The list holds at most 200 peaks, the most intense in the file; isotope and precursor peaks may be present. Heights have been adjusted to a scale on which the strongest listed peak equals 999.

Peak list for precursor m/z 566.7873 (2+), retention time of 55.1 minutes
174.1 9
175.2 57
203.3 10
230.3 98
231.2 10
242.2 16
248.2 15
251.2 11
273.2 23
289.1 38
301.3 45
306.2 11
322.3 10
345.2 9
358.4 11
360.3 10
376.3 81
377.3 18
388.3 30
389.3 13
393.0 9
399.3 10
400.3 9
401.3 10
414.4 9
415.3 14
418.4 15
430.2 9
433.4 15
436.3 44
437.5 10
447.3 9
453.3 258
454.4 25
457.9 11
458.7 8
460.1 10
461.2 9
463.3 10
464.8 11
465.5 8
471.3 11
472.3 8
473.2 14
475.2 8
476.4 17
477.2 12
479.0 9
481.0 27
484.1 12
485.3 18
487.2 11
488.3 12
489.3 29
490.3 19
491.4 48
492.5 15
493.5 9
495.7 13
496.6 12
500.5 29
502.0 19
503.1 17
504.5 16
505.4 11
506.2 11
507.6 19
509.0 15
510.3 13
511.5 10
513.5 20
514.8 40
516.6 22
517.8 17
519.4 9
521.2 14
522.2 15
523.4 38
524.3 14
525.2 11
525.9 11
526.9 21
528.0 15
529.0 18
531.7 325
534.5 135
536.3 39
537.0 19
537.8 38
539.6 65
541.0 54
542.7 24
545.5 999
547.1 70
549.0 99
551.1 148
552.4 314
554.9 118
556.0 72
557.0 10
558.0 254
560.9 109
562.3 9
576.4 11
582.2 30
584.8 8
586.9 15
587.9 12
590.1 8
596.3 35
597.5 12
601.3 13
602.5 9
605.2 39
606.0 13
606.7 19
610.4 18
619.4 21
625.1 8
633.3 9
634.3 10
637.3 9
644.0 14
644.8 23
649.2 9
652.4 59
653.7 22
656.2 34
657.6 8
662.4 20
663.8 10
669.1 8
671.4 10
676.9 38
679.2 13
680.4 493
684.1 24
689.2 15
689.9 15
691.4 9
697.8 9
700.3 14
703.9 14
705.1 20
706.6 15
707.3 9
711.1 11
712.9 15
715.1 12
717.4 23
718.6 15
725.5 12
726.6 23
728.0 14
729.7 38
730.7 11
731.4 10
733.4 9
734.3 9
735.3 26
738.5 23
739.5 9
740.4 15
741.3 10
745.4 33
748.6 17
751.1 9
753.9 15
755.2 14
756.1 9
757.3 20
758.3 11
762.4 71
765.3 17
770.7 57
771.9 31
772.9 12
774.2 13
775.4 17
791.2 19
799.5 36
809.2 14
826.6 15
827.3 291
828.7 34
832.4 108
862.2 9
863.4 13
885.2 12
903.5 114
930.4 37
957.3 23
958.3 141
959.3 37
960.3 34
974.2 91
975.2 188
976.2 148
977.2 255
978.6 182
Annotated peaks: 175.2 is y_1, 273.2 is a_1, 289.1 is y_2-NH3, 301.3 is b_1, 388.3 is b_2, 436.3 is y_3-NH3, 437.5 is y_3-NH3 M+1, 453.3 is y_3, 454.4 is y_3 M+1, 523.4 is a_3, 551.1 is b_3, 558.0 is prec-H2O 2+, 582.2 is y_4, 680.4 is b_4, 745.4 is y_5, 827.3 is b_5, 832.4 is y_6, 958.3 is b_6, 959.3 is b_6 M+1
Top candidate: [TMT6plex]-ASYEFMR [0.99]
Mods: a TMT 6/10/11-plex tag on the N-terminus | Chemical formula: C48[13C]4H78N11[15N]O14S | Theoretical neutral mass: 1131.5586 Da | Mass error: +1.3 ppm | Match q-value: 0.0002 | Residues the ladder does not order: none

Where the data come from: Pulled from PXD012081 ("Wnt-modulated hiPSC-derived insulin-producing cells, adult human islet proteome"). The sample derives from Homo sapiens. Experimental condition: run type: fraction series; material: hiPSC-derived pancreatic endocrine cells and adult pancreatic islets (mixed in TMT pool); extract: basic pH reversed-phase peptide fraction. The protease used was trypsin. The instrument in this experiment was Orbitrap Fusion; ions were fragmented by CID. MS2 resolution: low (0.5 m/z tolerance).